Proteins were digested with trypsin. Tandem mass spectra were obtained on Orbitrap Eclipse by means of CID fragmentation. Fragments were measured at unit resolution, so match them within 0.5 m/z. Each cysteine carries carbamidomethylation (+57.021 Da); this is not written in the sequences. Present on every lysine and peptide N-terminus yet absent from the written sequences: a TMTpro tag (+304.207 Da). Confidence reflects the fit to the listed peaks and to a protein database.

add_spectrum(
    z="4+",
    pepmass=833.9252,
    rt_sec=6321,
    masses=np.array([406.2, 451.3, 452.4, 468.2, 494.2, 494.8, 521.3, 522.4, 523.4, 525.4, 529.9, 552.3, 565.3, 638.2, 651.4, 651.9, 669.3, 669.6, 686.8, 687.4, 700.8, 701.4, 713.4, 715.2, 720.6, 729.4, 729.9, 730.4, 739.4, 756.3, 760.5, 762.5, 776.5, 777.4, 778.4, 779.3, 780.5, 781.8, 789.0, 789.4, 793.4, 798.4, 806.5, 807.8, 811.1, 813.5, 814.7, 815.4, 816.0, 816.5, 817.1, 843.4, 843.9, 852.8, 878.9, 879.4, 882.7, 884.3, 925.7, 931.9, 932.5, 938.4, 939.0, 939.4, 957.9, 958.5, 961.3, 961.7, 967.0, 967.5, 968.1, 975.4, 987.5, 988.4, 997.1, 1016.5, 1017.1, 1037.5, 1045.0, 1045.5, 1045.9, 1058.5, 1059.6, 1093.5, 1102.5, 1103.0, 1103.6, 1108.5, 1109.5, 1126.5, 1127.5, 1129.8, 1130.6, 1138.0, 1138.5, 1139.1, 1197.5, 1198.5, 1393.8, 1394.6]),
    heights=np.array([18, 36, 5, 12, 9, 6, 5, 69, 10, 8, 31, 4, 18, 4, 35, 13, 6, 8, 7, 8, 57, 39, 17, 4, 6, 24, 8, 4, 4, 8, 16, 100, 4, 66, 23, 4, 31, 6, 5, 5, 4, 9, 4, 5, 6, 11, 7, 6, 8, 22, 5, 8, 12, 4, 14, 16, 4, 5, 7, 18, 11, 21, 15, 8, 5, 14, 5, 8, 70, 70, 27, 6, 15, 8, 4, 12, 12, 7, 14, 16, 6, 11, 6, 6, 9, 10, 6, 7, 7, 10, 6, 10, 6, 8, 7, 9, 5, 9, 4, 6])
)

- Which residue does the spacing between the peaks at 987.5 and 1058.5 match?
  Gap 71.0: alanine (A), residue mass 71.0.

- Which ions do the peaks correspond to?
  451.3 [y1 +K]; 522.4 [y2 +A]; 669.6 [y3 +F]; 756.3 [y4 +S]; 813.5 [y5 +G]; 938.4 [y15^2]; 967.5 [y16^2 +G]; 1016.5 [y17^2 +V]; 1045.5 [y18^2 +G]; 1103.0 [y19^2 +D]; 1138.0 [y20^2 +A]; 777.4 [b6]; 987.5 [b8 +PL]; 1058.5 [b9 +A]; 529.9 [b9^2]; 700.8 [b13^2]; 729.4 [b14^2 +G]; 843.9 [b16^2 +DL]; 879.4 [b17^2 +A]; 739.4 [y4-17]; 651.4 [y3-18 or b12^2]; 1129.8 [b10 or y20-17^2]; 452.4 [y1 M+1]; 523.4 [y2 M+1]; 778.4 [b6 M+1]; 988.4 [b8 M+1]; 1059.6 [b9 M+1]

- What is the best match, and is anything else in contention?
  DGGGGEPLAADGVGDLADAITESFGSFAK
Certainty: 99%

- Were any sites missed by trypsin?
  Missed cleavages: none.

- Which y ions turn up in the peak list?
  y1, y2, y3, y4, y5, y15, y16, y17, y18, y19 and y20.